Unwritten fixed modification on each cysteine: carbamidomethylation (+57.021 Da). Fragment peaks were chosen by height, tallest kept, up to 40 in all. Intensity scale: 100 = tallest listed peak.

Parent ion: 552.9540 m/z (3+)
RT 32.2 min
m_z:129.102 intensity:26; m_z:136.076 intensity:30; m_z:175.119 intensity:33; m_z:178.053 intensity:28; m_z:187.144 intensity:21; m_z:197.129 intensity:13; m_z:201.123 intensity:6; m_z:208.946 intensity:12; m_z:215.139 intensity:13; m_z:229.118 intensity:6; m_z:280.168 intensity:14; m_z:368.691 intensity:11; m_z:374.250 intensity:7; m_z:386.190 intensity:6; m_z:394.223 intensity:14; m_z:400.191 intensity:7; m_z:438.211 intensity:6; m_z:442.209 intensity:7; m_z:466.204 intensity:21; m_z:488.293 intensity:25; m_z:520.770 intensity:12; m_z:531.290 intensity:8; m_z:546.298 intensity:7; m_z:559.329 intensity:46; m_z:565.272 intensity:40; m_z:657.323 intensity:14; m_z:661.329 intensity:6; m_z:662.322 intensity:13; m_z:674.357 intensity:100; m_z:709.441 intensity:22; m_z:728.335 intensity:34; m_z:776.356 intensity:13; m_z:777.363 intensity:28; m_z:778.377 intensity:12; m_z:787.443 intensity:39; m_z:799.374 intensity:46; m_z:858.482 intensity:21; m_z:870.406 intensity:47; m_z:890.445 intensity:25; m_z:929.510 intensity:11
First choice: AADHAVYAALDANAKR
P(correct): 0.99
PTMs: none; Matched intensity: 65%; Bond coverage: 10 of 15; Source protein: Glutamate-1-semialdehyde 2,1-aminomutase (hemL, A0A9R0U5X9); Organism: Amycolatopsis mediterranei; Precursor neutral mass: 1655.840 Da
Peak labels:
136.076	Y immonium
175.119	y1
201.123	int(LD-28)
229.118	int(LD)
280.168	y5^2
374.250	y3
394.223	y7^2
400.191	b8^2
438.211	a5
466.204	b5
488.293	y4
559.329	y5
565.272	b6
674.357	y6
728.335	b7
787.443	y7
799.374	b8
858.482	y8
870.406	b9
929.510	y9

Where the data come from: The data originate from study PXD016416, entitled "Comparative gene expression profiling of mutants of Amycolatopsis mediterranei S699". Sample origin: Amycolatopsis mediterranei S699. The sample: material: cells. The digesting enzyme was trypsin. Acquisition instrument: Q Exactive.